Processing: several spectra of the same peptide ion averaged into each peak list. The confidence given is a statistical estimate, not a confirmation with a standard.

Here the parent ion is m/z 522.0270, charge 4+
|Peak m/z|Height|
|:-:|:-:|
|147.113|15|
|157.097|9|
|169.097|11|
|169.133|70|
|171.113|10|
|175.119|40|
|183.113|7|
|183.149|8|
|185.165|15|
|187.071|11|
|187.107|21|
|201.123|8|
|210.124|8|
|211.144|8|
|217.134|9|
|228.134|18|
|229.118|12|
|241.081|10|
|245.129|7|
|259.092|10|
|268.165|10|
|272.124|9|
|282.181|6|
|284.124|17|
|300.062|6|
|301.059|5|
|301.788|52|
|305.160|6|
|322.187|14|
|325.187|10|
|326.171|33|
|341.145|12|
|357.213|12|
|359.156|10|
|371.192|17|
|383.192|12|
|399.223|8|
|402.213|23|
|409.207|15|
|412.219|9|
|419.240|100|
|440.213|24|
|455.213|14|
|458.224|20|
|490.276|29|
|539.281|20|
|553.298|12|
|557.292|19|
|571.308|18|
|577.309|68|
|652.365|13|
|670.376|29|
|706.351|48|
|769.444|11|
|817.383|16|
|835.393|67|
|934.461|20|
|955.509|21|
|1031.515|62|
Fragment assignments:
| m/z | ion |
|---|---|
| 175.119 | y1 +R |
| 322.187 | y2 +F |
| 419.240 | y3 +P |
| 210.124 | y3^2 |
| 490.276 | y4 +A |
| 577.309 | y5 +S |
| 706.351 | y6 +E |
| 835.393 | y7 +E |
| 934.461 | y8 +V |
| 1031.515 | y9 +P |
| 157.097 | b2 +VG |
| 371.192 | b4 +VD |
| 458.224 | b5 +S |
| 557.292 | b6 +V |
| 670.376 | b7 +L |
| 769.444 | b8 +V |
| 955.509 | b10 +AD |
| 305.160 | y2-17 |
| 402.213 | y3-17 |
| 817.383 | y7-18 |
| 440.213 | b5-18 |
| 539.281 | b6-18 |
| 652.365 | b7-18 |
| 169.097 | internal-AP |
| 171.113 | internal-VA |
| 187.071 | internal-AD |
| 187.107 | internal-SV |
| 201.123 | internal-VE-28 |
| 217.134 | internal-PF-28 |
| 229.118 | internal-VE |
| 241.081 | internal-EE-18 |
| 245.129 | internal-PF |
| 259.092 | internal-EE |
| 272.124 | internal-GVD |
| 326.171 | internal-PVE |
| 359.156 | internal-GVDS |
| 383.192 | internal-ADVP |
| 399.223 | internal-LVAD |
| 455.213 | internal-PVEE |
Possible sequences:
#1 VGVDSVLVADVPVEESAPFR - firm
Monoisotopic mass: 2084.0790 Da
Backbone bonds with an ion: 16 of 19
From protein: Tryptophan synthase alpha chain (trpA, P0A877)
Order taken from the database: V1-G2, V3-D4, A9-D10

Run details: The sample material stems from Escherichia coli. Fragmentation mode: HCD.